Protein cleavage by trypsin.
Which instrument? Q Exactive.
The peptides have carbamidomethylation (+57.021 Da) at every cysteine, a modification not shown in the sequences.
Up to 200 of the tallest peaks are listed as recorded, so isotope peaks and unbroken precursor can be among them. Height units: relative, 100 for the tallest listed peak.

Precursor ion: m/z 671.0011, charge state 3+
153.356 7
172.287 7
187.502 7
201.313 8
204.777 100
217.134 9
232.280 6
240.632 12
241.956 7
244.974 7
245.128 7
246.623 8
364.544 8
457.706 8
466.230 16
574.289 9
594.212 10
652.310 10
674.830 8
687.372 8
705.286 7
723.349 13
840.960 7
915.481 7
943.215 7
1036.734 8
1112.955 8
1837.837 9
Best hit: LPYAEIVEPFEAWFDGK
Reliability: 90%
Modified residues: none
Error: +2.0 ppm
Share of listed intensity explained: 19%
Cleavages seen: 6 of 16
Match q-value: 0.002
Order not shown by the fragments: L1-E5, V7-E8, P9-E11, F14-K17
Ion assignments: y4 466.230, y5 652.310, y6 723.349, b5 574.289, b6 687.372, b8 915.481